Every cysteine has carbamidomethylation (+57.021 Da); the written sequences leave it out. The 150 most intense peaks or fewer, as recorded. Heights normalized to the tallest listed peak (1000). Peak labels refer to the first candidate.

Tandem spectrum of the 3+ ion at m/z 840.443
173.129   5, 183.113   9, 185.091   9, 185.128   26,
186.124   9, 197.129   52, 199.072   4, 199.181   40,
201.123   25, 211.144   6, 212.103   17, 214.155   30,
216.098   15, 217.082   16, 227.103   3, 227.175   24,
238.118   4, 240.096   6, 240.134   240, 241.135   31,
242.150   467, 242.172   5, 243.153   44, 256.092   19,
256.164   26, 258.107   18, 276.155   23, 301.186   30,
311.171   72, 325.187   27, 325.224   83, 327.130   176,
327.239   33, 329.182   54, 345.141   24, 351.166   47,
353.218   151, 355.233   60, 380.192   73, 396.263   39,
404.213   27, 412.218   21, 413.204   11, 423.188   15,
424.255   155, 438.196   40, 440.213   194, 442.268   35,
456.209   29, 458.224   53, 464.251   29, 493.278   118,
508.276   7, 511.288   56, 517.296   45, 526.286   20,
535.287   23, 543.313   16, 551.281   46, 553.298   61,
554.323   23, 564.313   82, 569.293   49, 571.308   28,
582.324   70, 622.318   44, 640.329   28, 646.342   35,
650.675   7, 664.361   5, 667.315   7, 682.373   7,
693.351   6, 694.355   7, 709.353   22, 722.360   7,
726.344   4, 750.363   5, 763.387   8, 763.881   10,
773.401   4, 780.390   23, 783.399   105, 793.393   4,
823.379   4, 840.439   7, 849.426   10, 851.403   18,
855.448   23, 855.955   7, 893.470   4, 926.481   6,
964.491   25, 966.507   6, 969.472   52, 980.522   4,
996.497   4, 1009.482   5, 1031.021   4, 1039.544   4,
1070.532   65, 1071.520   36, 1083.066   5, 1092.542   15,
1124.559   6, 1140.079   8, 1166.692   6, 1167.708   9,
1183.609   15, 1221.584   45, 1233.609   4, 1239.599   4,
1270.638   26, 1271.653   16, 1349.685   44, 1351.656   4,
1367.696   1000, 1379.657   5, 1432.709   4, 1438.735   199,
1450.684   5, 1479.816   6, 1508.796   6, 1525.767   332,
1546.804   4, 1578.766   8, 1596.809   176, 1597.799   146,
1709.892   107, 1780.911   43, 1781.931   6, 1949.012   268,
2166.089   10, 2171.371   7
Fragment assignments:
y11: 1367.70
b3: 242.15
y13: 1525.77
y18: 1949.01
internal-PAA: 240.13
y12: 1438.74
y14: 1596.81
b5-18: 424.26
internal-PAAL: 353.22
y14+i: 1597.80
y15: 1709.89
y6: 783.40
internal-HEL: 380.19
y8: 1070.53
b6-18: 553.30
b4: 355.23
internal-PAALAS: 511.29
y7: 969.47
y4: 517.30
b3+i: 243.15
y11-18: 1349.69
y16: 1780.91
internal-IL-28: 199.18
y5: 646.34
b5: 442.27
a4: 327.24
internal-PAA+i: 241.14
a3: 214.16
b6: 571.31
y3: 404.21
y10: 1270.64
internal-AAL: 256.16
internal-AI: 185.13
internal-LS: 201.12
internal-IL: 227.18
y2: 276.16
y15^2: 855.45
internal-QE: 258.11
internal-SE: 217.08
a6: 543.31
y9: 1183.61
internal-LS-18: 183.11
internal-PS: 185.09
y13^2: 763.39
internal-PSITWH: 722.36
precursor^3: 840.44
y15^2+i: 855.96
y18-17^2: 966.51
internal-QE-18: 240.10
y17^2: 926.48
internal-LS-28: 173.13
internal-SE-18: 199.07
y19^2: 1039.54
y19-17^2: 1031.02
internal-EP: 227.10
Peptide: GAILSEPAALASAPSITWHELQEK, 0.99
Elemental formula: C113H179N29O36 | Share of listed intensity explained: 69% | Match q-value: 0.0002 | Source protein: Uncharacterized protein (NVIE_012360, A0A060HFU1) | Organism: Nitrososphaera viennensis

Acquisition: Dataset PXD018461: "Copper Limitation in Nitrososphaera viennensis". The origin of the sample is Nitrososphaera viennensis EN76. The sample: strain: EN76; material: cells; treatment: copper limitation (TETA chelator); time: 13 days; extract: TRIzol protein extract. The protein sample was treated with trypsin for digestion. The instrument used was Q Exactive Plus. These are deconvoluted peaks, so an ion of higher charge, the precursor included, can appear at its 1+ m/z.